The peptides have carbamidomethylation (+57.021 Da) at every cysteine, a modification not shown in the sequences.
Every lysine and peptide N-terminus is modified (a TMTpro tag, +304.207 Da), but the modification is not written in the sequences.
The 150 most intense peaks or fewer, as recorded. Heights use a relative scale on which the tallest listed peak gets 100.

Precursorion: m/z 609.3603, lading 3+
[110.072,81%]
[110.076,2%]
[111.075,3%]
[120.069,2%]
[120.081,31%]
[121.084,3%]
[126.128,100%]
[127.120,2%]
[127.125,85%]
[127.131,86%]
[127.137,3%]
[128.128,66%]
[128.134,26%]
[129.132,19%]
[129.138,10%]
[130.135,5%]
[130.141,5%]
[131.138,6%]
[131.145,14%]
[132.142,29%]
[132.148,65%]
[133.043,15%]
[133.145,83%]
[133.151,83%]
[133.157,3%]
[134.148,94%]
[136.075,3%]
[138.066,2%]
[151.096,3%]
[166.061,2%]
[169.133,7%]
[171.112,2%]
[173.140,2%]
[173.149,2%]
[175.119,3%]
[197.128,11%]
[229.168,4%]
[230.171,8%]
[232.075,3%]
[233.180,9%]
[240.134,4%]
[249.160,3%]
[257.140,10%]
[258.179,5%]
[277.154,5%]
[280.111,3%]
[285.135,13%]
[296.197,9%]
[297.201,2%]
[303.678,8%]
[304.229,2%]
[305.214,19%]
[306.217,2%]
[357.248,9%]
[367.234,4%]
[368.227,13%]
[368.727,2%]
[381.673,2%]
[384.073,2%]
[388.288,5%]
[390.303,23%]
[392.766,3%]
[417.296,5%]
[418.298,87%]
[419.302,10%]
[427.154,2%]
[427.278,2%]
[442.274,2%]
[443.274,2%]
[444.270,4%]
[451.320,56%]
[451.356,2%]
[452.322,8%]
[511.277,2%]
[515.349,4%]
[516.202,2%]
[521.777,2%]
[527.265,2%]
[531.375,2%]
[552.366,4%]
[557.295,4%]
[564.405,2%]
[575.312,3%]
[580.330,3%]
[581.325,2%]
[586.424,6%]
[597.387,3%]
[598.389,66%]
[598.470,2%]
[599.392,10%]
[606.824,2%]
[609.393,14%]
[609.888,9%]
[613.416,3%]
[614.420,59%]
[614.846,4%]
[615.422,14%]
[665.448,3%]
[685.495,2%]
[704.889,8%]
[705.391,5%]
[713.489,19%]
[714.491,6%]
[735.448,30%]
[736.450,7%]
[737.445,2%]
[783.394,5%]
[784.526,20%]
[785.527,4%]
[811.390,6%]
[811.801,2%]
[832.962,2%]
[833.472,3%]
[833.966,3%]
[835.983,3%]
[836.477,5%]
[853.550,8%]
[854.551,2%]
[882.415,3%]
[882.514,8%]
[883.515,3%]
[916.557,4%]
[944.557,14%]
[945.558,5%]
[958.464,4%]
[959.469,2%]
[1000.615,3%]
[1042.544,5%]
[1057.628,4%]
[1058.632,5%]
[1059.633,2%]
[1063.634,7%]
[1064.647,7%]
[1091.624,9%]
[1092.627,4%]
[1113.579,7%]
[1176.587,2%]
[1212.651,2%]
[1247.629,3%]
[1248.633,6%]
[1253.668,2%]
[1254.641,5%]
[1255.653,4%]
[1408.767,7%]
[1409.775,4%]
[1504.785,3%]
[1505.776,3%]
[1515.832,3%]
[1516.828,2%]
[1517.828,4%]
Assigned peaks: 451.320 is y1 +K; 598.389 is y2 +F; 735.448 is y3 +H; 368.227 is y3^2; 882.514 is y4 +F; 1042.544 is y5 +C; 521.777 is y5^2; 1113.579 is y6 +A; 557.295 is y6^2; 1212.651 is y7 +V; 606.824 is y7^2; 1408.767 is y9 +PV; 704.889 is y9^2; 418.298 is b1 +L; 515.349 is b2 +P; 614.420 is b3 +V; 713.489 is b4 +V; 784.526 is b5 +A; 944.557 is b6 +C; 1091.624 is b7 +F; 614.846 is b8^2 +H; 390.303 is a1; 586.424 is a3; 685.495 is a4; 916.557 is a6; 1063.634 is a7; 169.133 is internal PV-CO; 171.112 is internal VA; 197.128 is internal PV; 232.075 is internal AC; 257.140 is internal FH-CO; 285.135 is internal FH; 296.197 is internal PVV; 367.234 is internal PVVA; 516.202 is internal ACFH; 527.265 is internal PVVAC; 110.072 is immonium H; 120.081 is immonium F; 133.043 is immonium C(cam); 305.214 is intact tag; 126.128 is reporter ion; 127.120 is reporter ion; 127.125 is reporter ion; 127.131 is reporter ion; 127.137 is reporter ion; 128.128 is reporter ion; 128.134 is reporter ion; 129.132 is reporter ion; 129.138 is reporter ion; 130.135 is reporter ion; 130.141 is reporter ion; 131.138 is reporter ion; 131.145 is reporter ion; 132.142 is reporter ion; 132.148 is reporter ion; 133.145 is reporter ion; 133.151 is reporter ion; 133.157 is reporter ion; 134.148 is reporter ion; 111.075 is immonium H M+1; 121.084 is immonium F M+1; 297.201 is internal PVV M+1; 306.217 is intact tag M+1; 368.727 is y3^2 M+1; 419.302 is b1 M+1; 452.322 is y1 M+1; 599.392 is y2 M+1; 615.422 is b3 M+1; 705.391 is y9^2 M+1; 714.491 is b4 M+1; 736.450 is y3 M+1; 785.527 is b5 M+1; 883.515 is y4 M+1; 945.558 is b6 M+1; 1092.627 is b7 M+1; 1409.775 is y9 M+1
Shortlist: {"LPVVACFHFK": 0.99}
Modified residues: only the fixed ones | Molecular formula: C75[13C]14H138N16[15N]4O18S | Calculated mass: 1825.0570 Da | Backbone bonds with an ion: 9 of 9 | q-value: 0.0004 | Taxon: Homo sapiens

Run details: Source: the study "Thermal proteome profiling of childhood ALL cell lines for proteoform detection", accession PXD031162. This one is from Homo sapiens. The sample: material: cells; health: childhood B cell precursor acute lymphoblastic leukemia; extract: soluble protein after heat treatment; fraction: 56. Protease for the digest: trypsin. Tandem mass spectra were obtained on Q Exactive HF by means of HCD fragmentation.